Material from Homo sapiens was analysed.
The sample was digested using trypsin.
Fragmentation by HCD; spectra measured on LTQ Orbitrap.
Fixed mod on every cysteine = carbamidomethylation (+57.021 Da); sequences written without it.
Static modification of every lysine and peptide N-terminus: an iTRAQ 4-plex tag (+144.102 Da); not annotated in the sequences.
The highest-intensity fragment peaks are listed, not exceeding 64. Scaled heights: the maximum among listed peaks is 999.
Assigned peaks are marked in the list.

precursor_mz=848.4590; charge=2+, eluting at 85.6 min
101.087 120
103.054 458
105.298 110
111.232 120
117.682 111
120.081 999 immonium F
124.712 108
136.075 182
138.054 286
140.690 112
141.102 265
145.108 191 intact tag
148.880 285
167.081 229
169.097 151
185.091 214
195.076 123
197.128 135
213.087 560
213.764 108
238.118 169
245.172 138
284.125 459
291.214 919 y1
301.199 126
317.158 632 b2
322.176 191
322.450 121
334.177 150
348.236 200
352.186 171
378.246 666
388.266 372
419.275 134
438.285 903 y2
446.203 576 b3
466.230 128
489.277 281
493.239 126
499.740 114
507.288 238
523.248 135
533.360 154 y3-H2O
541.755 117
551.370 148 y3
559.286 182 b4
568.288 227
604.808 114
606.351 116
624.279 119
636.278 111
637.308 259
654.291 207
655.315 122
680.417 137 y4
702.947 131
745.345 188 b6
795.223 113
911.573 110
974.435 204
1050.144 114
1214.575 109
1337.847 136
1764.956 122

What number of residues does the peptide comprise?
Residue count: 13.

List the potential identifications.
#1 GDELADSALEIFK: 99%

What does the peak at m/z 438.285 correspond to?
The peak at m/z 438.285 is the ion y2, which here means the last 2 residues (FK), charge 1+.

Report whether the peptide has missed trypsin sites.
Count: 0.